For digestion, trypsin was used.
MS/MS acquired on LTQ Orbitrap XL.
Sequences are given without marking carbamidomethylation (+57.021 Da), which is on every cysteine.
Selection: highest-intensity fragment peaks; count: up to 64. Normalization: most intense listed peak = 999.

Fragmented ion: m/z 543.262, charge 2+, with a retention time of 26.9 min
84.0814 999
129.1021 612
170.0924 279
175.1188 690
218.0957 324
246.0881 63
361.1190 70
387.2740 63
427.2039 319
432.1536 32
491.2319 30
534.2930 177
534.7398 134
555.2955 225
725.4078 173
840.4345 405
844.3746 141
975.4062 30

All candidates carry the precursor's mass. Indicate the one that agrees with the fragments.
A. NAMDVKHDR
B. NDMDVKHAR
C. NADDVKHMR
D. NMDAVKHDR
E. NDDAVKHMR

NMDAVKHDR, choice D. b and y ions with a match: 4 for A, 3 for B, 1 for C, 8 for D and 1 for E.

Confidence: near certain, 99%
Annotated peaks:
  84.0814 immonium K-NH3
  175.1188 y1
  840.4345 y7
  218.0957 a2
  427.2039 y3
  555.2955 y4
  725.4078 y6
  534.7398 p-NH3++
  361.1190 b3
  246.0881 b2
  432.1536 b4